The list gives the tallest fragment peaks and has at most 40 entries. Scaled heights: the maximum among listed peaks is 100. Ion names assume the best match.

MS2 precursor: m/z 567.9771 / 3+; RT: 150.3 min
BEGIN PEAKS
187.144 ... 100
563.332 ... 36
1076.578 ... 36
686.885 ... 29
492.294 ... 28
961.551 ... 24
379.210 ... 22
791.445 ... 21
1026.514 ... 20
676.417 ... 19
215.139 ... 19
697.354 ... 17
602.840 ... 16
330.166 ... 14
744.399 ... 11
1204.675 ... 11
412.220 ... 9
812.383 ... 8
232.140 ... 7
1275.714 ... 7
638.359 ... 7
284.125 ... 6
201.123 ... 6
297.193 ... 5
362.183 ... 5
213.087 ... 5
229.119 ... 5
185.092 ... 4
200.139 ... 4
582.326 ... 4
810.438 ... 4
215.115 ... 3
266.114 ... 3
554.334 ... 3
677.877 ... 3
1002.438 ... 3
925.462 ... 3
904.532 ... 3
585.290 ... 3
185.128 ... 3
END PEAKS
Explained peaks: 185.092: internal DP-CO, 185.128: internal IA, 187.144: a2+, 200.139: internal AK, 201.123: internal LD-CO, 213.087: internal DP, 215.115: y2-NH3+, 215.139: b2+, 229.119: internal LD, 232.140: y2+, 284.125: internal DPA, 297.193: internal PAK, 330.166: b3+, 362.183: y3-NH3+, 379.210: y3+, 412.220: internal DPAK, 492.294: y4+, 563.332: y5+, 582.326: internal PAKDGL, 602.840: y11++, 638.359: y12++, 676.417: y6+, 677.877: y13-H2O++, 686.885: y13++, 744.399: y14++, 791.445: y7+, 904.532: y8+, 961.551: y9+, 1026.514: b10+, 1076.578: y10+, 1204.675: y11+, 1275.714: y12+
Likeliest peptide: TLDPAKDGLDIALFGR
Est. probability: 99%
Chemical formula: C76H124N20O24
Theoretical neutral mass: 1700.9097 Da
Protein: CRISPR-associated protein, CT1975 family (CT1975, Q8KB23)
Measured neutral mass: 1700.909 Da
Residues the ladder does not order: T1-L2, G15-R16

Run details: Organism of origin: Chlorobaculum tepidum TLS. The sample: material: whole cell lysate; time: 40 hours post incubation. Digest: trypsin. These are HCD spectra.